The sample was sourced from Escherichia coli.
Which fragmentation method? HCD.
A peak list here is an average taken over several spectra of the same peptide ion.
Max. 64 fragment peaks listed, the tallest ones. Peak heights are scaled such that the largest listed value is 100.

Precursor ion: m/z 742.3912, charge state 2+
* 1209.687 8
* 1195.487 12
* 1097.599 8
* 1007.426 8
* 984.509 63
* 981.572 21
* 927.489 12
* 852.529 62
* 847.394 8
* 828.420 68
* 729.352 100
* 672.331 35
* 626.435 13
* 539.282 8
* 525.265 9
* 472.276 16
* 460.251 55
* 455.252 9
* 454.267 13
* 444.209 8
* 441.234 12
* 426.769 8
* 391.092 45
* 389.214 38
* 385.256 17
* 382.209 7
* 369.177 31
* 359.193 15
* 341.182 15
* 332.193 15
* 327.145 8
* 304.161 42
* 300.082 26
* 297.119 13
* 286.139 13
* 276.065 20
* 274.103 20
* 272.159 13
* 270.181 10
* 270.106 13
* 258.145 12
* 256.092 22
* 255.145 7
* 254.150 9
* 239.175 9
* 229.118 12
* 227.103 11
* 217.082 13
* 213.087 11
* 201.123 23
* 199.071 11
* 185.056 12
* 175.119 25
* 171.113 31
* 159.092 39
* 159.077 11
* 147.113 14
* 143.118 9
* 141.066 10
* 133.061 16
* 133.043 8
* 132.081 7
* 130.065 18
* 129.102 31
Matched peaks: 147.11 (y1), 332.19 (y3), 389.21 (y4), 460.25 (y5), 672.33 (y7), 729.35 (y8), 828.42 (y9), 927.49 (y10), 984.51 (y11), 1097.60 (y12), 171.11 (b2), 272.16 (b3), 129.10 (y1-H2O), 258.15 (y2-NH3), 254.15 (b3-H2O), 369.18 (b4-H2O), 539.28 (b6-H2O), 143.12 (a2), 141.07 (internal GT-H2O), 159.08 (internal GT), 199.07 (internal TD-H2O), 201.12 (internal DI-CO), 213.09 (internal PD), 217.08 (internal TD), 229.12 (internal DI), 256.09 (internal GTD-H2O), 270.11 (internal GPD), 270.18 (internal IGV), 274.10 (internal GTD), 286.14 (internal DIG)
Ranked matches:
  LGTDIGVVGPDAGGQK - 99%
Molecular formula: C63H106N18O23
Residues the ladder does not order: L1-G2, P10-D11, G14-Q15